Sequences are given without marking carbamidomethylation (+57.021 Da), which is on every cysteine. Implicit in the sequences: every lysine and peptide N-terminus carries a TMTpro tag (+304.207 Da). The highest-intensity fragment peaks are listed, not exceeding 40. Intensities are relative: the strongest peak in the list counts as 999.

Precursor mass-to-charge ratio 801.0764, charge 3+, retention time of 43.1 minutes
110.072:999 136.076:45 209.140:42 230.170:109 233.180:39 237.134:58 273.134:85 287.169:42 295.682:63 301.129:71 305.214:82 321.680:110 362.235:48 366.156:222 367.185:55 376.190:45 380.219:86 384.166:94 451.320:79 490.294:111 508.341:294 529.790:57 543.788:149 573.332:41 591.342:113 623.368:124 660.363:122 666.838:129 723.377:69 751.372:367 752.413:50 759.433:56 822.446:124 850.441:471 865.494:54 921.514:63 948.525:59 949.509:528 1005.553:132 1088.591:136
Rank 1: GQTCVVHYT[Dehydrated]GM[Oxidation]LEDGK
Probability correct: 90%
Formula: C91[13C]14H167N23[15N]4O32S2
Share of listed intensity explained: 86%
Bond coverage: 13 of 15
Protein: Peptidyl-prolyl cis-trans isomerase FKBP1A (FKBP1A, P62942)
Residues: 20-35
Taxon: Homo sapiens
Neutral mass: 2400.207 Da
Order not shown by the fragments: Y8-T9, G10-M11
What each peak is:
| m/z | ion |
|---|---|
| 451.320 | y1 |
| 508.341 | y2 |
| 623.368 | y3 |
| 752.413 | y4 |
| 865.494 | y5 |
| 362.235 | b1 |
| 490.294 | b2 |
| 591.342 | b3 |
| 751.372 | b4 |
| 850.441 | b5 |
| 949.509 | b6 |
| 543.788 | b7++ |
| 666.838 | b9++ |
| 948.525 | y6-CH4SO |
| 1005.553 | y7-CH4SO |
| 1088.591 | y8-CH4SO |
| 573.332 | b3-H2O |
| 723.377 | a4 |
| 822.446 | a5 |
| 921.514 | a6 |
| 209.140 | internal-VH-CO |
| 237.134 | internal-VH |
| 273.134 | internal-HY-CO |
| 301.129 | internal-HY |
| 366.156 | internal-HYT[Dehydrated]-H2O |
| 384.166 | internal-HYT[Dehydrated] |
| 110.072 | imm H |
| 136.076 | imm Y |
| 305.214 | cleaved tag |

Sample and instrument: Species of origin: Homo sapiens. Conditions of this sample: strain: PC3; fraction: 8. Protease used: trypsin. Spectra were acquired by HCD fragmentation; the instrument was Q Exactive.